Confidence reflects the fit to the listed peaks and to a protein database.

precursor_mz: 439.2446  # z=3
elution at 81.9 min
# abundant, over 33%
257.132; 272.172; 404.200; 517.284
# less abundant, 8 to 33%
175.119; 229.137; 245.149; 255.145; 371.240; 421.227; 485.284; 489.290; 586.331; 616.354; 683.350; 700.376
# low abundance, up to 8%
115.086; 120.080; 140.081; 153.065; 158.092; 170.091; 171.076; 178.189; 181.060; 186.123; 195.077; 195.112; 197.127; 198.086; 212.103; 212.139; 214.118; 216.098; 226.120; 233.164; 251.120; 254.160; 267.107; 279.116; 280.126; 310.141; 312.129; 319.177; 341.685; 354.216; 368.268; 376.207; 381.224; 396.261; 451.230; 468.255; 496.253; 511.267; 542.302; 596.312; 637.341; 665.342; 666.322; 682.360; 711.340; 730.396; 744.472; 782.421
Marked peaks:
ion	m/z
y1 +R	175.12
y2 +P	272.17
y3 +V	371.24
y3^2	186.12
y4 +N	485.28
y5 +T	586.33
y6 +N	700.38
b2 +[+28.0313]-PM	257.13
b3 +F	404.20
b4 +I	517.28
b5 +V	616.35
b6 +N	730.40
y1-NH3	158.09
y2-H2O	254.16
y2-NH3	255.15
y3-NH3	354.22
y4-NH3	468.26
y6-H2O	682.36
y6-NH3	683.35
y6-H2O^2	341.69
y7-NH3	782.42
a2	229.14
a3	376.21
a4	489.29
int. VP	197.13
int. NT-H2O	198.09
int. VN	214.12
int. NT	216.10
int. MF-CO	251.12
int. MF	279.12
imm. F	120.08
Best candidate: [+28.0313]-PMFIVNTNVPR, 0.90
PTMs: dimethylation on the N-terminus
Molecular formula: C60H98N16O15S
Calculated monoisotopic mass: 1314.7118 Da
Bonds covered: 9 of 10
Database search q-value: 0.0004
Protein match: Macrophage migration inhibitory factor (Mif, P34884)
Location: 2-12
Organism: Mus musculus
Stretches of unproven order: P1-M2

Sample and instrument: In terms of species, the sample is from Mus musculus. Recorded for this sample: strain: C57BL/6; material: primary cortical neurons (embryonic, 7 days in vitro); medium: neurobasal medium with B27; extract: N-terminal peptide enrichment (TAILS); fraction: fraction 1. The digestion used trypsin. Tandem mass spectra were obtained on LTQ Orbitrap by means of HCD fragmentation.